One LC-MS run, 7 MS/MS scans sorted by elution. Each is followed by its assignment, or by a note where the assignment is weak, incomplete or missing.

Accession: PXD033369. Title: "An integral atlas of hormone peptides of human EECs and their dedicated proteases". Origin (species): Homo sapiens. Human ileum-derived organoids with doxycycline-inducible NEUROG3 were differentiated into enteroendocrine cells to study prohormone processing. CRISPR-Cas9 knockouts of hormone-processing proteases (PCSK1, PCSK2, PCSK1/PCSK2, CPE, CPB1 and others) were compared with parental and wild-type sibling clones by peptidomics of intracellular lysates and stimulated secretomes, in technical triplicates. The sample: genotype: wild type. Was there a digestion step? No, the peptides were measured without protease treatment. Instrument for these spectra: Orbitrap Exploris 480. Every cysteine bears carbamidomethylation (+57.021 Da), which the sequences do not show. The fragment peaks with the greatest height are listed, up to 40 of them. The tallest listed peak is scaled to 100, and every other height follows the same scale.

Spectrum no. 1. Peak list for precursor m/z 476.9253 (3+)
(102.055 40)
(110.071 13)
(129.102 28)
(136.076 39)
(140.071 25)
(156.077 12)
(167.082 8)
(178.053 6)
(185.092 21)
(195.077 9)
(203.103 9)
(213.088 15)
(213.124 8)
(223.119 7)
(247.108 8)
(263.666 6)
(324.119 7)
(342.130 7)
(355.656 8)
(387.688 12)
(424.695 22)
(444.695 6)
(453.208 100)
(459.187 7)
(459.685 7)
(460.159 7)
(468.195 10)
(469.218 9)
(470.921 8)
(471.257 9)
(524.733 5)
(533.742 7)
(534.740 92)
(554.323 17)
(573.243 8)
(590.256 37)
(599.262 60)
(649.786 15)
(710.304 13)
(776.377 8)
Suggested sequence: LRFHVEEEGKGK
Posterior probability: 60%
Alternative assignments: another sequence or form 40%
Fragment matches:
immonium E 102.055
y1-H2O 129.102
b4 554.323
immonium H 110.071
p-NH3+++ 471.257
p-H2O+++ 470.921
y7 776.377

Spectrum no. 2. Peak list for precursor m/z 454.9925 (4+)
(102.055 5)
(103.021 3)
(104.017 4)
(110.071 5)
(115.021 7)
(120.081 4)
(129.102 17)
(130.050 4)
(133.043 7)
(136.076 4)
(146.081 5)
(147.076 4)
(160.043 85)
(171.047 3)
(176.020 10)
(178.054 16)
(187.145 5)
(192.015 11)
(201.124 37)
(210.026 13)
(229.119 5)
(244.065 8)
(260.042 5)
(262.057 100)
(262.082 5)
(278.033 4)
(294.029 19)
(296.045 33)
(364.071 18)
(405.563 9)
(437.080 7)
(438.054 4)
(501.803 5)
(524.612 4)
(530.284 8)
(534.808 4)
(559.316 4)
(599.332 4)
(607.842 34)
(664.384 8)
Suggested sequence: DICTLPDTEKQIKKQ
Posterior probability: 90%
Fragment matches:
a2 201.124
y10++ 607.842
y10+++ 405.563
y11++ 664.384
y13+++ 530.284
immonium C(cam) 133.043
b2 229.119
immonium E 102.055
y8++ 501.803
y10-NH3++ 599.332
y1 147.076
y9++ 559.316
y1-NH3 130.050

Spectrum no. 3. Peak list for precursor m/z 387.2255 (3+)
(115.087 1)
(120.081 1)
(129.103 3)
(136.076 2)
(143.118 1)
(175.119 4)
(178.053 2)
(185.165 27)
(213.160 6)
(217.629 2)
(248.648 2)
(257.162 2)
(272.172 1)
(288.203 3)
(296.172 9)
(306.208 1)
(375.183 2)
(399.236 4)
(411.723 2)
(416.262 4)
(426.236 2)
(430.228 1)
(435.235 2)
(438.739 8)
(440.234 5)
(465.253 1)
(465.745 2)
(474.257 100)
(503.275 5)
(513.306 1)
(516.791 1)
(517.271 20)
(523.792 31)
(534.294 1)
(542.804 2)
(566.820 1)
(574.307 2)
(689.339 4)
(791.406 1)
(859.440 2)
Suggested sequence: LVAGIDRYPR
Posterior probability: 99%
Fragment matches:
y8++ 474.257
y9++ 523.792
a2 185.165
y4++ 296.172
y7++ 438.739
b2 213.160
y1 175.119
y5-NH3 689.339
immonium Y 136.076
y4-NH3 574.307
y7-NH3 859.440
y8-NH3++ 465.745
y3 435.235
y2 272.172
y7-NH3++ 430.228
y8-H2O++ 465.253

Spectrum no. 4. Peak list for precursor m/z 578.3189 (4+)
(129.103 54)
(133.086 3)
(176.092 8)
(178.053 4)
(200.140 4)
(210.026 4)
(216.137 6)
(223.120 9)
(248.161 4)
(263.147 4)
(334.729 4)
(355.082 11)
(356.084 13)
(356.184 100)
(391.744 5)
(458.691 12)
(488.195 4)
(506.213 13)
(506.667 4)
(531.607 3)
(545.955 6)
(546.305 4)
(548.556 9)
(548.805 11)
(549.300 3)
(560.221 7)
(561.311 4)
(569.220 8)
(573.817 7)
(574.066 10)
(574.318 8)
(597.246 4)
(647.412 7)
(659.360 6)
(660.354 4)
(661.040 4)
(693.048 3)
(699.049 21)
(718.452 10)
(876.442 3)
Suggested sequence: SKDLLFRDDTKCLASIAKKT
Posterior probability: 90%
Fragment matches:
y18+++ 699.049
p-NH3++++ 574.066
y7 718.452
p-NH3++++ iso1 574.318
y6 647.412
p-H2O++++ 573.817
y12-H2O++ 659.360
b2 216.137
y2 248.161
b11++ 660.354
b13+++ 531.607

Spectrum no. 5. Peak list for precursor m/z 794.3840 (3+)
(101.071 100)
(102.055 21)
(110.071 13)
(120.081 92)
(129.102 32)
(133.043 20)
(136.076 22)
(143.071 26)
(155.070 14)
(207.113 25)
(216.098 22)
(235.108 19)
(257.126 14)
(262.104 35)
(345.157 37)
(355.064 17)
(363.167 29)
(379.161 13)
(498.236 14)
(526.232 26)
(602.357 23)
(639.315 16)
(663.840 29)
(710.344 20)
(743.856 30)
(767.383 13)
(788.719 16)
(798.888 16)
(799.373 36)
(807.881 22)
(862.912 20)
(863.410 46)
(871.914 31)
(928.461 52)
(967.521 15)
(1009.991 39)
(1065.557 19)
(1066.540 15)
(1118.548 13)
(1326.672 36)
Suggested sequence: FSQYLQQCPFDEHVKLVNE
Posterior probability: 99%
Fragment matches:
immonium Q 101.071
immonium F 120.081
y15++ 928.461
y14-NH3++ 863.410
y16++ 1009.991
b3-H2O 345.157
y13-NH3++ 799.373
y11 1326.672
y2 262.104
y14++ 871.914
y12++ 743.856
y11++ 663.840
b3 363.167
b4 526.232
a2 207.113
y5 602.357
SQ internal 216.098
y13++ 807.881
immonium Y 136.076
immonium E 102.055
y14-H2O++ 862.912
immonium C(cam) 133.043
b2 235.108
y13-H2O++ 798.888
b5 639.315
y8 967.521
a4 498.236
QQ internal 257.126
immonium H 110.071
b6 767.383
SQY internal 379.161

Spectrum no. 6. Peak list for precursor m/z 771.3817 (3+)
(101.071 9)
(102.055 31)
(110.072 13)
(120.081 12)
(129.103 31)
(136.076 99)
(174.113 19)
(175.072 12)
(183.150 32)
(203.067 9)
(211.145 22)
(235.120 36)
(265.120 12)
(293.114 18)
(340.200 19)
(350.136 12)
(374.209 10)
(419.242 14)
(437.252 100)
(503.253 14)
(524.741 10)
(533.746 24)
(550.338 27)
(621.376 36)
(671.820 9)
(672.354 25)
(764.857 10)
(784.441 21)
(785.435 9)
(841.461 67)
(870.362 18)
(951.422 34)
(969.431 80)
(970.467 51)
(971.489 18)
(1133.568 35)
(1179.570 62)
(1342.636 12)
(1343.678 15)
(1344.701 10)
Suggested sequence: DSGDGVTHTVPIYEGYALPHAI
Posterior probability: 99%
Fragment matches:
y4 437.252
immonium Y 136.076
b10 969.431
y8 841.461
b12 1179.570
PH internal 235.120
y6 621.376
y10 1133.568
b10-H2O 951.422
PI-CO internal 183.150
immonium E 102.055
y5 550.338
y12++ 672.354
b11++ 533.746
PI internal 211.145
y7 784.441
y3 340.200
b9 870.362
YE internal 293.114
PIYE internal 503.253
y4-H2O 419.242
immonium H 110.072
a2 175.072
YEG internal 350.136
b13 1342.636
YE-CO internal 265.120
PIY internal 374.209
b15++ 764.857
b11-H2O++ 524.741
b13++ 671.820
b2 203.067

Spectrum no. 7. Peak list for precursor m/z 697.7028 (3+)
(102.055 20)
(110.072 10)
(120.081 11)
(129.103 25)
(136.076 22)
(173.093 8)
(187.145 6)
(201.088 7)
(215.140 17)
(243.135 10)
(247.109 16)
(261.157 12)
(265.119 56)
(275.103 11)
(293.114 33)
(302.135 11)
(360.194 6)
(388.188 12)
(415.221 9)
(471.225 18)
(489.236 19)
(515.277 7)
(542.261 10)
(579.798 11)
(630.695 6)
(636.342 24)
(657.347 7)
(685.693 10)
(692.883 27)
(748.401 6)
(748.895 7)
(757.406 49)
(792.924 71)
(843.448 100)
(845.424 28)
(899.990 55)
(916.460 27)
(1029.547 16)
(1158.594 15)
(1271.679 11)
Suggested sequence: EYLTAEILELAGNAARDNK
Posterior probability: 90%
Fragment matches:
y16++ 843.448
y15++ 792.924
a2 265.119
y17++ 899.990
y14++ 757.406
b2 293.114
y8 845.424
y13++ 692.883
y9 916.460
y1-H2O 129.103
y12++ 636.342
immonium Y 136.076
a1 102.055
b4-H2O 489.236
LT internal 215.140
y10 1029.547
y11 1158.594
b3-H2O 388.188
y2 261.157
y11++ 579.798
TAE internal 302.135
b2-H2O 275.103
y12 1271.679
EI internal 243.135
LTAE internal 415.221
TA internal 173.093
y10++ 515.277
AE internal 201.088
y14-NH3++ 748.895
y14-H2O++ 748.401
LT-CO internal 187.145